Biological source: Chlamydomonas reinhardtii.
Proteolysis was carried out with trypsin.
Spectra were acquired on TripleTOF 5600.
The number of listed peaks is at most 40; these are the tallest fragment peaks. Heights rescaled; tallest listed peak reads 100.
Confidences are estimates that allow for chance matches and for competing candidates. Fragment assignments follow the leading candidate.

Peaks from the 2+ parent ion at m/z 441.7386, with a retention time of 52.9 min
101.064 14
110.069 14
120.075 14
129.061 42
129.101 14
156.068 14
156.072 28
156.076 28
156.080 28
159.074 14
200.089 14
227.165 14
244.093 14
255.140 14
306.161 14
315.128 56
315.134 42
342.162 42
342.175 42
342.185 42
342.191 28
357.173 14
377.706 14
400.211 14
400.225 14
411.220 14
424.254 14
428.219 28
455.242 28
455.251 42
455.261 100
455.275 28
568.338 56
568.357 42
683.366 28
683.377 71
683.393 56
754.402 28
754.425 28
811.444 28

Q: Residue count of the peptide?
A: The peptide has 9 residues.

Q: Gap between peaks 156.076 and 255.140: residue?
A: The separation is 99.064, consistent with valine (V) at residue mass 99.068.

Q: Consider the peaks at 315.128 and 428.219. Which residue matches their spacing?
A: A residue mass of 113.084, that of leucine or isoleucine (L/I), matches the observed gap of 113.091.

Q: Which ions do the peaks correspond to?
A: 110.07 H immonium, 156.08 y1+, 244.09 internal GAD, 255.14 y2+, 315.13 b4+, 342.18 y3+, 342.19 y6++, 357.17 internal GADI, 377.71 y7++, 428.22 b5+, 455.26 y4+, 568.34 y5+, 683.38 y6+, 754.40 y7+, 811.44 y8+

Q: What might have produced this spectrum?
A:
1. AGADIISVH, probability 0.99

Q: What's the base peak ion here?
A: m/z 455.261 is y4+: the last 4 residues (ISVH), charge 1+.

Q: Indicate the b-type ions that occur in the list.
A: b4 and b5.

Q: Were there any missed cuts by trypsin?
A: The peptide contains none.